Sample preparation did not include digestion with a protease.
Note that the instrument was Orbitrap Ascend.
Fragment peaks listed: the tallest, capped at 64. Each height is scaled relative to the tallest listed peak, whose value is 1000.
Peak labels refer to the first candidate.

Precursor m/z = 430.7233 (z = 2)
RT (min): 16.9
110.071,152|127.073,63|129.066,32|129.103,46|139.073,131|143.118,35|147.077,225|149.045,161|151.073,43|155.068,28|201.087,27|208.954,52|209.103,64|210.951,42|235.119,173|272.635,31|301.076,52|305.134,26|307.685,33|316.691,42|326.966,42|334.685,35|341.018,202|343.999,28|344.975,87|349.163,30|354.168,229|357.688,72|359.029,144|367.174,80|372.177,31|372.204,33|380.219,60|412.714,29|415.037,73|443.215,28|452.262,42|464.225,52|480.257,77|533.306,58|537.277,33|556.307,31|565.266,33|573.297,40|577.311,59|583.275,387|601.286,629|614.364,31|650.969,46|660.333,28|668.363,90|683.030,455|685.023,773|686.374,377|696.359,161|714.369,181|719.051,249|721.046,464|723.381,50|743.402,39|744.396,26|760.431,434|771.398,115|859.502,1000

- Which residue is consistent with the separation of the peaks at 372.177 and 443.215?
  The match is alanine (A): gap 71.038, residue mass 71.037.

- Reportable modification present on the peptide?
  Nope.

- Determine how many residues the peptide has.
  Residue count: 9.

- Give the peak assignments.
  y2 +GA 147.077
y8 723.381
b2 +HP 235.119
b3 +H 372.177
b4 +A 443.215
b5^2 +T 272.635
b6 +G 601.286
b7 +L 714.369
b7^2 357.688
y2-H2O 129.066
b3-H2O 354.168
b6-H2O 583.275
b7-H2O 696.359
a7 686.374
internal-HATG 367.174
internal-PHATG 464.225
internal-PHATGL 577.311
immonium H 110.071

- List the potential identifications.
  HPHATGLGA
Confidence: near certain, 99%

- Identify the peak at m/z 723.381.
  The annotation at m/z 723.381 is y8, which stands for the last 8 residues (PHATGLGA), charge 1+.

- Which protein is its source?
  Glutathione hydrolase 6 (GGT6, Q6P531), residues 140 to 148.